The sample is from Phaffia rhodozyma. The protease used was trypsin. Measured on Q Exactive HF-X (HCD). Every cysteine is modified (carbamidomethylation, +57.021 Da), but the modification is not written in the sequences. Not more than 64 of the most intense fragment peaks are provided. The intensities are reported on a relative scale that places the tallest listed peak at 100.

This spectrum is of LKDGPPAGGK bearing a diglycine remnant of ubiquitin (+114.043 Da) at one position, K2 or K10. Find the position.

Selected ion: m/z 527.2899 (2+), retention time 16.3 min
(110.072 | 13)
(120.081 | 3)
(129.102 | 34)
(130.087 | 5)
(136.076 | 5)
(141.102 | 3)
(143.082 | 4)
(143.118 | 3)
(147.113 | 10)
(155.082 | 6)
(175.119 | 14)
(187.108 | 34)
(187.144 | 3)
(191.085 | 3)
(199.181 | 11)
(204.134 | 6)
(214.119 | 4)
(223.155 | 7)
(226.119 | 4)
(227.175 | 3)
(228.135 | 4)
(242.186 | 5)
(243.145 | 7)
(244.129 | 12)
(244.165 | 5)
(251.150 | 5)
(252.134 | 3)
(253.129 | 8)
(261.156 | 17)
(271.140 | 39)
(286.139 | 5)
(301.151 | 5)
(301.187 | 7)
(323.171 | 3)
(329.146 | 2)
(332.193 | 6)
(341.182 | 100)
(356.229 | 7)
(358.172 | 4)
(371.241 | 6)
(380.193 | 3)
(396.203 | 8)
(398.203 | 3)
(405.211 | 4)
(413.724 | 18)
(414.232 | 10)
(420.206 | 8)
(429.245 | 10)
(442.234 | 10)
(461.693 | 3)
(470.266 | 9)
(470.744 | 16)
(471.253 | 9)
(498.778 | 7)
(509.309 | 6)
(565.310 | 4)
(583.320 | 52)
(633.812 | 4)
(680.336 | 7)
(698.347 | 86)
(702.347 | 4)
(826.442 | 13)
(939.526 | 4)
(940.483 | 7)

The modified residue is K2: LK[GG]DGPPAGGK. Putting the modification on K2 matches y1 at 147.113, y7 at 583.320 and y8 at 698.347; putting it on K10 does not.

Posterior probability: 99%
Identified fragments: y8 698.347; y7 583.320; y1-H2O 129.102; y2-NH3 187.108; y3 261.156; y9²⁺ 470.744; y3-NH3 244.129; y1 147.113; y5 429.245; b3 471.253; y9 940.483; y3-H2O 243.145; b2 356.229; y8-H2O 680.336; y2 204.134; y4 332.193; y1-NH3 130.087; PAG internal 226.119; GPPA internal 323.171; PPAGG internal 380.193; GPP internal 252.134